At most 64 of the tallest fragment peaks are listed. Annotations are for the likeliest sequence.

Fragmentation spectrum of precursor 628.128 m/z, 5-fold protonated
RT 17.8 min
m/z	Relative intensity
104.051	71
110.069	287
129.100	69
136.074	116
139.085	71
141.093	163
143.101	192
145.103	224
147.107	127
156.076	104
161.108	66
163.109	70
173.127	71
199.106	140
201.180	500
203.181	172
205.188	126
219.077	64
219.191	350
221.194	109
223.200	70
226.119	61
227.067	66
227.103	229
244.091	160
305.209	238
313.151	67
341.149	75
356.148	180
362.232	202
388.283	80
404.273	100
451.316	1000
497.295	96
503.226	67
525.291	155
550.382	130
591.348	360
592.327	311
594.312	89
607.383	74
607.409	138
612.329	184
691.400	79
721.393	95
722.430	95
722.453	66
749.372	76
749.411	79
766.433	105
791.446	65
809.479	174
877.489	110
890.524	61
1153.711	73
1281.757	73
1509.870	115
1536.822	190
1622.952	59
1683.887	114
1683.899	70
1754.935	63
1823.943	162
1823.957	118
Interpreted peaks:
451.32: y1
591.35: b5²⁺
110.07: H immonium
305.21: intact tag
362.23: b1
1536.82: b8
612.33: b3
525.29: b2
607.41: y3
550.38: y2
1823.96: b11-H2O
136.07: Y immonium
497.30: a2
594.31: b3-H2O
104.05: M immonium
1683.90: b9
791.45: y5-NH3
1754.94: b10
Sequence: (+304.21)-GYSHK(+304.21)PEEFASIQDMSNGVK(+304.21) (confident)
Mods: an iTRAQ 8-plex tag on the N-terminus, an iTRAQ 8-plex tag on K5 and an iTRAQ 8-plex tag on K20
Formula: C117[13C]21H218N35[15N]3O42S
Calculated mass: 3135.6427 Da
Explained intensity: 39%
Bonds covered: 10 of 19
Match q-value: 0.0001
Measured neutral mass: 3135.604 Da
Residues the ladder does not order: H4-K5, P6-E8, S11-N17
Likely also present: (+304.21)-TADVTGK(+304.21)VELPENVK(+304.21) [z=4] - b3 592.33, y5 890.52, b7 1281.76, b9 1509.87, b10 1622.95

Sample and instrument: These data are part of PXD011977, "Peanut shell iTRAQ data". The sample is from Arachis hypogaea. Experimental condition: run type: fraction series; material: shell; extract: high-pH reversed-phase peptide fraction; itraq channels: mixed treatment conditions. The digest was prepared with trypsin. Spectra from TripleTOF 5600.